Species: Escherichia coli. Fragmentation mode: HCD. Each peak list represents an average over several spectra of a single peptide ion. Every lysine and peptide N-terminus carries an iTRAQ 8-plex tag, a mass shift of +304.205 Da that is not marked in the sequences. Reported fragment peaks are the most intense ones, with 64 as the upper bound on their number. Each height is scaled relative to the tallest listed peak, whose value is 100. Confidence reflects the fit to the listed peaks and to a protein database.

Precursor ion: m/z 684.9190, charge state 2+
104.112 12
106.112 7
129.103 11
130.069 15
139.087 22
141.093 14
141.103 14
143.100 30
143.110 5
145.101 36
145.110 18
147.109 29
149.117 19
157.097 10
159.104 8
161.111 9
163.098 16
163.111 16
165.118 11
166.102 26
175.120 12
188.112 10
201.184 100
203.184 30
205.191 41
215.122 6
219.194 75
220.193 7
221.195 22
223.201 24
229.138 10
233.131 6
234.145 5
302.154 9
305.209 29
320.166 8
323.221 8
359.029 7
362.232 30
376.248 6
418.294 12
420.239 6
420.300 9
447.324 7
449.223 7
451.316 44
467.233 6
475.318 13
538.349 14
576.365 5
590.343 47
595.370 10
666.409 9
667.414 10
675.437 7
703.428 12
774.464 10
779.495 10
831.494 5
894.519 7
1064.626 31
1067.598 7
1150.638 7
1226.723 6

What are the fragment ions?
y1 +K	451.316
y2 +S	538.349
y3 +G	595.370
y4 +A	666.409
y5 +I	779.495
y6 +D	894.519
b1 +G	362.232
b2 +I	475.318
b3 +D	590.343
b4 +I	703.428
b5 +A	774.464
b6 +G	831.494
a2	447.324
a4	675.437
whole tag	305.209

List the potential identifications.
GIDIAGSK
Probability correct: 99%
Other possibilities: none close

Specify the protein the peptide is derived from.
Murein hydrolase activator NlpD (nlpD, P0ADA3), residues 281 to 288.

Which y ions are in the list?
y1, y2, y3, y4, y5 and y6.

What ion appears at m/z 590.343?
That peak, m/z 590.343, is b3: the first 3 residues (GID), charge 1+.